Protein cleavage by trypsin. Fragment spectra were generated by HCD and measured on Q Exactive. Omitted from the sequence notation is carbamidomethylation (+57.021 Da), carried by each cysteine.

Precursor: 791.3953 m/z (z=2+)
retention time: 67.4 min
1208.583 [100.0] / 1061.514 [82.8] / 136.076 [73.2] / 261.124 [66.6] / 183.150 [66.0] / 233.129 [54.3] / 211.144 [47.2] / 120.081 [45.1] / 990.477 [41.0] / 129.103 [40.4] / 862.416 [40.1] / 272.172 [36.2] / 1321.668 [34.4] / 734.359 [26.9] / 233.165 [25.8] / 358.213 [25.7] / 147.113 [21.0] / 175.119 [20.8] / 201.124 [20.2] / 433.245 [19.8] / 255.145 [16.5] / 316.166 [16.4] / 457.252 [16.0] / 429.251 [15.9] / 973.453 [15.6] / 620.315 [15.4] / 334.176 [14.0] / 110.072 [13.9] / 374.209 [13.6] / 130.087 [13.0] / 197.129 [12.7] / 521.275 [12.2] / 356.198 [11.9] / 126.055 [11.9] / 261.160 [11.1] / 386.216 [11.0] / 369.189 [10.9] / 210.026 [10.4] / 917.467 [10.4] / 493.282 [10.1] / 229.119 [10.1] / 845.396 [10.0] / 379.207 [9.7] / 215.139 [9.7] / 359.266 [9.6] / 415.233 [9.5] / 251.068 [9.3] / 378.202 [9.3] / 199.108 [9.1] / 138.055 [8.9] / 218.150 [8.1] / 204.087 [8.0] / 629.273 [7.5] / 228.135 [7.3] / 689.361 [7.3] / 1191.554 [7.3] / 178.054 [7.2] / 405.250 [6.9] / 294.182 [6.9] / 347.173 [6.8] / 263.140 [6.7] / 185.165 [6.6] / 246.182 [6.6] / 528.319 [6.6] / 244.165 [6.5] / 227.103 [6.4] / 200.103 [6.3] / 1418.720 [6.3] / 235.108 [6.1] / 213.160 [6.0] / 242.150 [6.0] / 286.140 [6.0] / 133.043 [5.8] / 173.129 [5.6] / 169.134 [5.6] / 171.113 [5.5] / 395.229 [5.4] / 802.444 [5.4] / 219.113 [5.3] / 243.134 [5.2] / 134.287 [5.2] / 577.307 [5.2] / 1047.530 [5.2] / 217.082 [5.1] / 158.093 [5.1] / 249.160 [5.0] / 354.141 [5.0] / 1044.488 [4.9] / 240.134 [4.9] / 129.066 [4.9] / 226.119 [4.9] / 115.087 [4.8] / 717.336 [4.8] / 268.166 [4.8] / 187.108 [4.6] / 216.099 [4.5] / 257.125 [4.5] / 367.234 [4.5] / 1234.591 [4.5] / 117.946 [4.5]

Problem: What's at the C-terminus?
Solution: Residue: arginine (R).

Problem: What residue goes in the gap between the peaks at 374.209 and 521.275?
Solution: The interval measures 147.066 and matches phenylalanine (F), residue mass 147.068.

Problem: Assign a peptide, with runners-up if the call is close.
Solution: YPIFAQQNYANPR [confident]

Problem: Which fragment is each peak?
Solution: 175.119 -> y1, 272.172 -> y2, 386.216 -> y3, 457.252 -> y4, 620.315 -> y5, 734.359 -> y6, 862.416 -> y7, 990.477 -> y8, 1061.514 -> y9, 1208.583 -> y10, 1321.668 -> y11, 1418.720 -> y12, 261.124 -> b2, 374.209 -> b3, 521.275 -> b4, 158.093 -> y1-NH3, 255.145 -> y2-NH3, 369.189 -> y3-NH3, 717.336 -> y6-NH3, 845.396 -> y7-NH3, 973.453 -> y8-NH3, 1044.488 -> y9-NH3, 1191.554 -> y10-NH3, 356.198 -> b3-H2O, 233.129 -> a2, 493.282 -> a4, 183.150 -> internal PI-CO, 200.103 -> internal AQ, 211.144 -> internal PI, 219.113 -> internal FA, 233.165 -> internal IF-CO, 235.108 -> internal YA, 257.125 -> internal QQ, 261.160 -> internal IF, 347.173 -> internal FAQ, 358.213 -> internal PIF, 429.251 -> internal PIFA, 120.081 -> Imm-F, 136.076 -> Imm-Y

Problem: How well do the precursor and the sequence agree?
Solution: Compared with the calculated m/z (791.3941), the error amounts to +1.6 ppm.

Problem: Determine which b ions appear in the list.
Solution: b2, b3 and b4.

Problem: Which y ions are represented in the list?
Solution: y1, y2, y3, y4, y5, y6, y7, y8, y9, y10, y11 and y12.